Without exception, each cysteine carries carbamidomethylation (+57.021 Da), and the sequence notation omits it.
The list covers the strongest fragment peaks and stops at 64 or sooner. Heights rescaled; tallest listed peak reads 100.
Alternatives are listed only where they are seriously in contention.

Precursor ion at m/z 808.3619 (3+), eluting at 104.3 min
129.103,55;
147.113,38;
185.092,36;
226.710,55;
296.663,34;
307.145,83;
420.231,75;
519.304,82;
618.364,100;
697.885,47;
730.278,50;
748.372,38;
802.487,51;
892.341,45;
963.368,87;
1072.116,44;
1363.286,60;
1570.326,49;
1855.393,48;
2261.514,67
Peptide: MVCEAADDAPSSEEEAIVVLCK
Confidence: 0.90
Modifications: only the fixed ones
Formula: C99H163N25O39S3
Calculated mass: 2422.0702 Da
Error: -2.6 ppm
Share of listed intensity explained: 53%
Cleavages seen: 7 of 21
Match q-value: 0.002
Protein: Nucleolar pre-ribosomal-associated protein 1 (URB1, O60287)
Location: 2241-2262
Protein's organism: Homo sapiens
Observed mass: 2422.064 Da
Order not fixed by the main ion series: M1-A9, P10-E15, A16-I17
Peak identities: y1-H2O at 129.103 | y1 at 147.113 | internal-PS at 185.092 | y2 at 307.145 | y3 at 420.231 | y4 at 519.304 | y5 at 618.364 | y7 at 802.487 | b9 at 963.368

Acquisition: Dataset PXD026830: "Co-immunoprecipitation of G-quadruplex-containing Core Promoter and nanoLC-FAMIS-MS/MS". Derived from Homo sapiens. Sample details: strain: HEK293T; material: nuclear extract; extract: pull-down with biotinylated G4-containing core promoter DNA; treatment: vehicle (DMSO). The proteins had been digested by trypsin. These are HCD spectra acquired on Orbitrap Exploris 480.